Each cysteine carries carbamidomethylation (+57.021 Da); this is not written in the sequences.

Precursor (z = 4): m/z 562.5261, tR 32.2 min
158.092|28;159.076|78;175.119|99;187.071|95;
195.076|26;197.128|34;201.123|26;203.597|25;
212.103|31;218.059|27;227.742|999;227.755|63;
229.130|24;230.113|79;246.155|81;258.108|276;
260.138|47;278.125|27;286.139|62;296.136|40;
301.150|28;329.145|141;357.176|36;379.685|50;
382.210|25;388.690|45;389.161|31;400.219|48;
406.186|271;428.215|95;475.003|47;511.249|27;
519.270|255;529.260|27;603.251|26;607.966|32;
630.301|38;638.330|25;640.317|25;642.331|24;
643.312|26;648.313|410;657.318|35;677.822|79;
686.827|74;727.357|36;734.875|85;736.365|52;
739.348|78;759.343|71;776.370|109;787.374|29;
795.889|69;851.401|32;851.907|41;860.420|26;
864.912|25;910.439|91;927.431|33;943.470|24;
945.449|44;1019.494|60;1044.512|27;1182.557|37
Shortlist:
1) AADAVTQISAHYGSVQEICAR - 99%
Precursor mass error: +0.1 ppm; Explained intensity: 69%; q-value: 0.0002; Precursor neutral mass: 2246.075 Da; Order taken from the database: A1-D3, S9-H11
Fragment annotation: {"175.119": "y1", "246.155": "y2", "406.186": "y3", "203.597": "y3++", "519.270": "y4", "260.138": "y4++", "648.313": "y5", "776.370": "y6", "388.690": "y6++", "1019.494": "y9", "1182.557": "y10", "739.348": "y13++", "795.889": "y14++", "910.439": "y16++", "640.317": "y17+++", "258.108": "b3", "329.145": "b4", "428.215": "b5", "529.260": "b6", "657.318": "b7", "643.312": "b13++", "686.827": "b14++", "736.365": "b15++", "864.912": "b17++", "158.092": "y1-NH3", "229.130": "y2-NH3", "389.161": "y3-NH3", "630.301": "y5-H2O", "759.343": "y6-NH3", "379.685": "y6-H2O++", "945.449": "y8-NH3", "787.374": "y14-NH3++", "851.401": "y15-NH3++", "511.249": "b6-H2O", "677.822": "b14-H2O++", "727.357": "b15-H2O++", "230.113": "a3", "301.150": "a4", "400.219": "a5", "159.076": "int(SA)", "187.071": "int(AD)", "201.123": "int(VT)", "278.125": "int(SAH-H2O)", "286.139": "int(DAV)", "296.136": "int(SAH)", "357.176": "int(VQE)", "851.907": "y15-NH3++ isotope"}

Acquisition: Digested with trypsin. Ion dissociation was performed by HCD.